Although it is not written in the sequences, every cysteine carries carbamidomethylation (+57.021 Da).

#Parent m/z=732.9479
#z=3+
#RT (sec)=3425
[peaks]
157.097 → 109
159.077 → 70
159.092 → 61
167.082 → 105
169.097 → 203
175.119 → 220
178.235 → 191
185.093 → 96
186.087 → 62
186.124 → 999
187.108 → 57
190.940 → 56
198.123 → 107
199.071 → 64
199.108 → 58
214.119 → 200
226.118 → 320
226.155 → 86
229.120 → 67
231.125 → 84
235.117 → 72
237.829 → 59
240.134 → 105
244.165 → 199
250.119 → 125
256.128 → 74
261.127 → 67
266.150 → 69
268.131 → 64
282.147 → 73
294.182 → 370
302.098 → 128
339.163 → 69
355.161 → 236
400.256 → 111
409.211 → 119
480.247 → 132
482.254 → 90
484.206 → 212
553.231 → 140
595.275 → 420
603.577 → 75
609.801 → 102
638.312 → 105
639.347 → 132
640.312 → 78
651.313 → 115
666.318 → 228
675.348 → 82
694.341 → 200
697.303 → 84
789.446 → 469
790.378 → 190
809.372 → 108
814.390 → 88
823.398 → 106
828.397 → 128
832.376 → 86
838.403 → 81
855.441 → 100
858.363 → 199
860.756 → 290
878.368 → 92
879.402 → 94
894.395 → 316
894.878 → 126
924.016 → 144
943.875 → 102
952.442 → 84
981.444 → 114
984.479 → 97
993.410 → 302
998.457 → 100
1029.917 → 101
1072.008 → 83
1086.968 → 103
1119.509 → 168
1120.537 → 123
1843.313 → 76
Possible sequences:
  NVPQEES[Phospho]LEDS[Phospho]DVDADFK - 99%
Intensity explained: 31%
Bond coverage: 7 of 17
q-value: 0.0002
Source protein: Importin subunit alpha-4 (Kpna3, O35344)
Position in protein: 50-67
Taxon: Mus musculus
Measured neutral mass: 2195.822 Da
Order not shown by the fragments: N1-V2, P3-S11, F17-K18
Fragment matches:
- 186.124: a2
- 595.275: y5
- 294.182: y2
- 993.410: y9-H3PO4
- 355.161: int PQE
- 484.206: int PQEE
- 694.341: y6
- 214.119: b2
- 480.247: y4
- 302.098: int DAD
- 409.211: y3
- 809.372: y7
- 339.163: y6-NH3^2

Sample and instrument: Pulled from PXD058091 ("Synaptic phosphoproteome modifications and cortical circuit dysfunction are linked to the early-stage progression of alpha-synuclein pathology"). The sample was obtained from Mus musculus. Recorded for this sample: strain: C57; material: sensorimotor cortex homogenate; treatment: alpha-synuclein preformed fibrils; time: 3 months post-injection; extract: phosphopeptide enrichment (PolyMAC). Digestion enzyme: trypsin. Note that the data were acquired on Orbitrap Fusion Lumos with HCD fragmentation.